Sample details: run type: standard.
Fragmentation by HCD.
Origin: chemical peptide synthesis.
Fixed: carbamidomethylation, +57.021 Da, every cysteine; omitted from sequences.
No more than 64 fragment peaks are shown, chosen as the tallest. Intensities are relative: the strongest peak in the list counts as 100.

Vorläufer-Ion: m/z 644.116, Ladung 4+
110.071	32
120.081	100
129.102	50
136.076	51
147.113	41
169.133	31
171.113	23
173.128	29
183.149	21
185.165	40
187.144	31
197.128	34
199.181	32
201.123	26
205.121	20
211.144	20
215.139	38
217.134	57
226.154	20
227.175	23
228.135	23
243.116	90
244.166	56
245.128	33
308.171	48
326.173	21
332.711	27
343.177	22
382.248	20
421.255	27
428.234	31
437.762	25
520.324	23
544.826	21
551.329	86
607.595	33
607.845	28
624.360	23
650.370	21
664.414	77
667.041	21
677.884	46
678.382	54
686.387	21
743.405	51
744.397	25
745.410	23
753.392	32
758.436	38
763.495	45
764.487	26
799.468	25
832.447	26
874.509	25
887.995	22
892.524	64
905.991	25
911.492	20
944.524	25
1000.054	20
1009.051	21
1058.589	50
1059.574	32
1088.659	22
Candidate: FPTLVQLMQPKAMPVEVLGHLPK
Confidence: firm, 99%
Also possible: none
Theoretical neutral mass: 2572.4273 Da; Cleavages seen: 12 of 22; Observed mass: 2572.435 Da; Order not fixed by the main ion series: F1-P2, T3-Q6, M8-Q9, P10-A12, P14-V15, G19-L21
Fragment ions: [(110.071, "imm. H"), (120.081, "imm. F"), (129.102, "y1-H2O"), (147.113, "y1"), (169.133, "internal-PV-CO"), (171.113, "internal-LG"), (183.149, "internal-LP-CO"), (187.144, "internal-TL-CO"), (197.128, "internal-PV"), (211.144, "internal-LP"), (215.139, "internal-TL"), (217.134, "a2"), (226.154, "y2-H2O"), (228.135, "internal-VQ"), (244.166, "y2"), (245.128, "b2"), (308.171, "internal-LGH"), (326.173, "internal-PVE"), (332.711, "y6 2+"), (382.248, "y7 2+"), (421.255, "internal-LGHL"), (428.234, "internal-PKAM"), (437.762, "y8-H2O 2+"), (544.826, "y10 2+"), (551.329, "y5"), (664.414, "y6"), (677.884, "b12 2+"), (678.382, "b12 2+ isotope"), (686.387, "b6"), (743.405, "b13 2+"), (758.436, "y14 2+"), (763.495, "y7"), (799.468, "b7"), (832.447, "b15-H2O 2+"), (874.509, "y8-H2O"), (887.995, "y16 2+"), (892.524, "y8"), (905.991, "b16 2+"), (944.524, "y17 2+"), (1000.054, "y18-NH3 2+"), (1058.589, "b9"), (1088.659, "y10")]